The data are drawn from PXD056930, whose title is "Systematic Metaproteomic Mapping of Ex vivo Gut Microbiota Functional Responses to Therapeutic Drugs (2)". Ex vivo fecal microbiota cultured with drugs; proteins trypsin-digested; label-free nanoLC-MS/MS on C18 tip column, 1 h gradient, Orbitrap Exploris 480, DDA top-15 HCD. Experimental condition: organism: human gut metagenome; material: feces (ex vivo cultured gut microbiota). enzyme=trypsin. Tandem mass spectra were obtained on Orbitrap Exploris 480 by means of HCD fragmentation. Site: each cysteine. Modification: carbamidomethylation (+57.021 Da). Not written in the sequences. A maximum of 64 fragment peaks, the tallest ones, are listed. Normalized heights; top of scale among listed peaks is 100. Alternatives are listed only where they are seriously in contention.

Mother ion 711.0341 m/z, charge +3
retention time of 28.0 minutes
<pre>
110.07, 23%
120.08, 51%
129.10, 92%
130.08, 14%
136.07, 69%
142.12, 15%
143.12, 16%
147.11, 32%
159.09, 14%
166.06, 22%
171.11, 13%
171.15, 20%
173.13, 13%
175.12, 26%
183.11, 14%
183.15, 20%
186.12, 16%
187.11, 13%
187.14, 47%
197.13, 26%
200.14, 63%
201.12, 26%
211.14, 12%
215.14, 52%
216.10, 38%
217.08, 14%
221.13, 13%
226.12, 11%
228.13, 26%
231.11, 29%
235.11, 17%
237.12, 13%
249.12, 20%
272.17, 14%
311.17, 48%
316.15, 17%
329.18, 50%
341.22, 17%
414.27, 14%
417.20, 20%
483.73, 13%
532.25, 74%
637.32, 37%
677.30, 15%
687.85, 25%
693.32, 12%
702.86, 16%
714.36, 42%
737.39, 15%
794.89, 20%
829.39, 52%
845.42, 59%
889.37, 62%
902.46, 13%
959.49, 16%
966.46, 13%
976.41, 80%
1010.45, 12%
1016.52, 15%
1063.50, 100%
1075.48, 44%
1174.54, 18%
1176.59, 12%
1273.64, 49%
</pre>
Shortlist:
#1 ITNITDVTPNPHNGCRPPK (prob. 90%)
Elemental formula: C90H147N29O29S
Share of listed intensity explained: 31%
Bond coverage: 11 of 18
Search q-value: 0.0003
Matched peaks:
  845.42 y15^2
  215.14 b2
  329.18 b3
  1273.64 y11
  311.17 b3-H2O
  187.14 a2
  714.36 y6
  637.32 y11^2
  147.11 y1
  197.13 b2-H2O
  687.85 y12^2
  110.07 immonium H
  794.89 y14^2
  341.22 y3
  737.39 y13^2
  130.08 y1-NH3
  171.11 y3^2
  1176.59 y10